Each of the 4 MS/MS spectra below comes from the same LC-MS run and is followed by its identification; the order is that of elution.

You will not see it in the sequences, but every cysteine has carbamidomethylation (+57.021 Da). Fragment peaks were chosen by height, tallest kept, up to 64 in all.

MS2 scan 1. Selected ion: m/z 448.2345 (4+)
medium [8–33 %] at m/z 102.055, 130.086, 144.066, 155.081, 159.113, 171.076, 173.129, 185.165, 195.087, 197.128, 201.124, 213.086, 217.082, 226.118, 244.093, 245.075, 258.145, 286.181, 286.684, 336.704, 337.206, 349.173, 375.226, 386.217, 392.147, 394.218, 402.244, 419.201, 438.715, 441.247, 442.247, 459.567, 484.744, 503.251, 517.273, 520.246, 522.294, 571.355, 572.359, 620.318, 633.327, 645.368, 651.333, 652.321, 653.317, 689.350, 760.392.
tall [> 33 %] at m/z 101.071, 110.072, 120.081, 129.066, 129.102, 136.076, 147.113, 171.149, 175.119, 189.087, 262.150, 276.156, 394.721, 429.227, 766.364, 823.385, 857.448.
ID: VVNTHGPVEPDKDNIR
Reliability: 0.99
PTMs: none; Formula: C76H124N24O26; Calculated monoisotopic mass: 1788.9119 Da; Cleavages seen: 8 of 15
Labelled peaks: [(102.055, "immonium E"), (110.072, "immonium H"), (171.149, "a2"), (175.119, "y1"), (402.244, "y3"), (429.227, "y7 2+"), (459.567, "y12 3+"), (484.744, "y8-H2O 2+"), (517.273, "y4"), (620.318, "y11 2+"), (645.368, "y5"), (760.392, "y6"), (857.448, "y7")]

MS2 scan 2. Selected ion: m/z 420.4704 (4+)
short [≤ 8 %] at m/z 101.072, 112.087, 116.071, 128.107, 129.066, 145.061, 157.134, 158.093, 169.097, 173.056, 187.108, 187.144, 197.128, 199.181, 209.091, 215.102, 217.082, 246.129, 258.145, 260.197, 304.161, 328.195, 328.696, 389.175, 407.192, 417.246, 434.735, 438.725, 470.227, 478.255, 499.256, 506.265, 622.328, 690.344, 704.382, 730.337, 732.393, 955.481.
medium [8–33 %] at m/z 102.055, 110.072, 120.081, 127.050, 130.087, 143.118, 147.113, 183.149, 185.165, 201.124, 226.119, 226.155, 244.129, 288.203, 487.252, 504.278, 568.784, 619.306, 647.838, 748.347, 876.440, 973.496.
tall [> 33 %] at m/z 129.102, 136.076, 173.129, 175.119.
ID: SLVDKYPKEDSEIR
Reliability: 0.99
PTMs: none; Formula: C73H119N19O26; Calculated monoisotopic mass: 1677.8574 Da; Cleavages seen: 11 of 13
Labelled peaks: [(102.055, "immonium E"), (112.087, "immonium R-NH3"), (136.076, "immonium Y"), (158.093, "y1-NH3"), (173.129, "a2"), (175.119, "y1"), (187.108, "int. VD-CO"), (201.124, "b2"), (215.102, "int. VD"), (217.082, "int. SE"), (226.155, "int. PK"), (244.129, "y4-NH3 2+"), (258.145, "int. KE"), (288.203, "y2"), (407.192, "int. DKY"), (417.246, "y3"), (438.725, "y7 2+"), (470.227, "int. PKED"), (487.252, "y8 2+"), (504.278, "y4"), (506.265, "int. VDKY"), (568.784, "y9 2+"), (619.306, "y5"), (690.344, "y11 2+"), (730.337, "y6-H2O"), (748.347, "y6"), (876.440, "y7"), (955.481, "y8-H2O"), (973.496, "y8")]

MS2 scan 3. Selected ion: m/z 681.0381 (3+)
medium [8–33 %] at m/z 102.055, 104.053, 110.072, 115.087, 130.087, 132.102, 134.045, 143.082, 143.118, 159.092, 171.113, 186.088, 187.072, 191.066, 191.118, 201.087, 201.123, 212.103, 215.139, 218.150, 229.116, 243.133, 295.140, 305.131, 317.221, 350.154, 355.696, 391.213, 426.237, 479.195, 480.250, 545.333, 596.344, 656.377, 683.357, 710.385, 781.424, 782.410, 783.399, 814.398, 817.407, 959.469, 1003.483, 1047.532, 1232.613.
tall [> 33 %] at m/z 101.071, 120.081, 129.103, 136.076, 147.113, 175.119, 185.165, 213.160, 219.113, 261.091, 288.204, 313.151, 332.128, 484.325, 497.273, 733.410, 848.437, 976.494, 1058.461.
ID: VIPNTLAVNAAQDSTDLVAK as its M+1 isotope
Reliability: 0.90
PTMs: none; Formula: C88H150N24O31; Calculated monoisotopic mass: 2039.0899 Da; Cleavages seen: 10 of 19
Labelled peaks: [(101.071, "immonium Q"), (129.103, "y1-H2O"), (130.087, "y1-NH3"), (147.113, "y1"), (185.165, "a2"), (201.123, "y2-NH3"), (213.160, "b2"), (218.150, "y2"), (295.140, "int. PNT-H2O"), (313.151, "int. PNT"), (317.221, "y3"), (426.237, "int. IPNT"), (497.273, "int. PNTLA"), (545.333, "y5"), (596.344, "int. PNTLAV"), (733.410, "y7"), (848.437, "y8"), (959.469, "y9-NH3"), (976.494, "y9"), (1047.532, "y10"), (1232.613, "y12")]

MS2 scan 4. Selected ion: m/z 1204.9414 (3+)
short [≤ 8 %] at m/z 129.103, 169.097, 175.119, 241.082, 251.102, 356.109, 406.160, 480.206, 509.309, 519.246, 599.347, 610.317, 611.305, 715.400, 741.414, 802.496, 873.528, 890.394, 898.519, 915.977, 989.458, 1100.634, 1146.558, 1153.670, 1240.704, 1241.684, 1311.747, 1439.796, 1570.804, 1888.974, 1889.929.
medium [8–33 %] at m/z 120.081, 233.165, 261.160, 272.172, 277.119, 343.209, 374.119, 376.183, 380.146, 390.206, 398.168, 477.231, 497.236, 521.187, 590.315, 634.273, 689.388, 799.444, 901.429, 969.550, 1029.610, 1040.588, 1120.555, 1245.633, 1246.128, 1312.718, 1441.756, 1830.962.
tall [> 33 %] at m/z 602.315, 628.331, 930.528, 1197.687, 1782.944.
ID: QLECETAIAALNSCLRDLDQASLAAVSQQLAPR
Reliability: 0.90
PTMs: only the fixed ones; Formula: C150H254N46O53S2; Calculated monoisotopic mass: 3611.8036 Da; Cleavages seen: 12 of 32
Labelled peaks: [(175.119, "y1"), (272.172, "y2"), (343.209, "y3"), (799.444, "y7"), (898.519, "y8"), (969.550, "y9"), (1040.588, "y10"), (1153.670, "y11"), (1240.704, "y12"), (1311.747, "y13"), (1439.796, "y14"), (1782.944, "y17")]

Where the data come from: Taxon: Homo sapiens. Conditions of this sample: material: liver tissue; method: LC-MS/MS, Q Exactive HF. The experiment used HCD for fragmentation.